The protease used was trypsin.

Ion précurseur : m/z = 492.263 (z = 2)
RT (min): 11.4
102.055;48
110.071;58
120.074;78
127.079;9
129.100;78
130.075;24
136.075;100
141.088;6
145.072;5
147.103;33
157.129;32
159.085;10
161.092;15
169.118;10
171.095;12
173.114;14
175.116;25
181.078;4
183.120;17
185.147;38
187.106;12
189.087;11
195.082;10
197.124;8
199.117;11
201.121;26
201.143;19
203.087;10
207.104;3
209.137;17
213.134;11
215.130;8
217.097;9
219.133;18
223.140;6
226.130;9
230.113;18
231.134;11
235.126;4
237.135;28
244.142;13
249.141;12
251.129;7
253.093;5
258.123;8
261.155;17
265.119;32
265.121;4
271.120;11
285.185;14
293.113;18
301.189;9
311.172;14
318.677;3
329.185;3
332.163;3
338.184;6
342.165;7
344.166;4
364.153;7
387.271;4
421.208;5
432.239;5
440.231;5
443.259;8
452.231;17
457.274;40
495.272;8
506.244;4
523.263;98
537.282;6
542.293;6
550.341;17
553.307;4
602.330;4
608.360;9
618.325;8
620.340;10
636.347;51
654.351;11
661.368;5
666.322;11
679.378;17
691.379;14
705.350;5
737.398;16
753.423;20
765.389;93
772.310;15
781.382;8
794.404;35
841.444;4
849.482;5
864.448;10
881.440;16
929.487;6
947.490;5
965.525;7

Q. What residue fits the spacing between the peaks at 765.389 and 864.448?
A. The distance between the peaks is 99.059, which fits the residue mass of valine (V), 99.068.

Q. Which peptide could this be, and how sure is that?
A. HVTNALEVT (prob. 99%)

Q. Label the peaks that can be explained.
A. 102.055 (y1-18), 110.071 (immonium H), 201.121 (y2-18), 209.137 (a2), 219.133 (y2), 237.135 (b2), 318.677 (b6^2), 338.184 (b3), 452.231 (b4), 523.263 (b5), 636.347 (b6), 737.398 (a7), 765.389 (b7), 864.448 (b8)